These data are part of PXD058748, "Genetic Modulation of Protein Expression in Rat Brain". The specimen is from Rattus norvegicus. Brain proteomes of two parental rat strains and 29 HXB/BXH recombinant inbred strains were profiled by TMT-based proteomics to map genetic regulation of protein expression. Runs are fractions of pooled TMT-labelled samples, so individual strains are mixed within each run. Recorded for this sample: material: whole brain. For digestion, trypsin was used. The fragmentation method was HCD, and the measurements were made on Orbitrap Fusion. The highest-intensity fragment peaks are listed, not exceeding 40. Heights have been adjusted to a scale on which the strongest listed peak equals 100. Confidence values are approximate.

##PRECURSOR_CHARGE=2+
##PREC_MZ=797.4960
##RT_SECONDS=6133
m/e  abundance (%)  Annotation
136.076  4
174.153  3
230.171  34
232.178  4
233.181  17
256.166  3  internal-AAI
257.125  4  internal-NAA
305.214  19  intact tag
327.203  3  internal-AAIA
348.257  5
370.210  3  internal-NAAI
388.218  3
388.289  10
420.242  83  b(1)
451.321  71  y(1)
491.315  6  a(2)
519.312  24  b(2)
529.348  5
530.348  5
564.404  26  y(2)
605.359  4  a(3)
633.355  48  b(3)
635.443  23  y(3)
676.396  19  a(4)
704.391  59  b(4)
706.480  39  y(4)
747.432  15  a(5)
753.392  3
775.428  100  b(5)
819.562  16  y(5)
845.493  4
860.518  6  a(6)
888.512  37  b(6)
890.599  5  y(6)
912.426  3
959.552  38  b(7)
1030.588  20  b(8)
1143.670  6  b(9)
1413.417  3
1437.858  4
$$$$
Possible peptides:
  [TMTpro]-DVNAAIAAIK[TMTpro] 99%
Monoisotopic mass: 1592.9747 Da
Mass error: +1.7 ppm
Intensity explained: 86%
Bonds covered: 9 of 9
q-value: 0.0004
Measured neutral mass: 1592.977 Da
Residues the ladder does not order: none